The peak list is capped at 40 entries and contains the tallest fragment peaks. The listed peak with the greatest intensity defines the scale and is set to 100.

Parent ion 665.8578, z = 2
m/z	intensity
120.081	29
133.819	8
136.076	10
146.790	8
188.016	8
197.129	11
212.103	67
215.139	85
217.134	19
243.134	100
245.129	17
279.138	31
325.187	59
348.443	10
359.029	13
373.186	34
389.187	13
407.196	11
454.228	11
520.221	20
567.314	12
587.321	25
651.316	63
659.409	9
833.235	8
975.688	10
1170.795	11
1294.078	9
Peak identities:
279.138 → y2 +M(ox)L
407.196 → y3 +Q
651.316 → y5 +PF
243.134 → b2 +EL
567.314 → b5 +IPN
389.187 → y3-H2O
587.321 → y5-CH4SO
215.139 → a2
212.103 → int. PN
217.134 → int. PF-CO
245.129 → int. PF
325.187 → int. IPN
373.186 → int. PFQ
520.221 → int. PFQM(ox)
120.081 → immonium F
Potential peptides:
1. ELIPNIPFQM(ox)L	99%
Modified residues: oxidation on M10 | Backbone bonds with an ion: 5 of 10 | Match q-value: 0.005 | Source protein: Pyruvate carboxylase, mitochondrial (PC, P11498) | Protein positions: 632-642 | Taxon: Homo sapiens | Observed mass: 1329.701 Da | Order not fixed by the main ion series: E1-L2, I3-N5, P7-F8, M10-L11

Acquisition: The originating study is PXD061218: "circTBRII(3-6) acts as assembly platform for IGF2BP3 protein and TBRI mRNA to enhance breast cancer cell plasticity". The sample was taken from Homo sapiens. Conditions of this sample: strain: MDA-MB-231; material: cell lysate; extract: RNA pull-down with biotinylated antisense probe, on-bead tryptic digest. The peptides come from proteins digested with trypsin. The mass spectrometer used was Orbitrap Exploris 480, with HCD as the fragmentation method.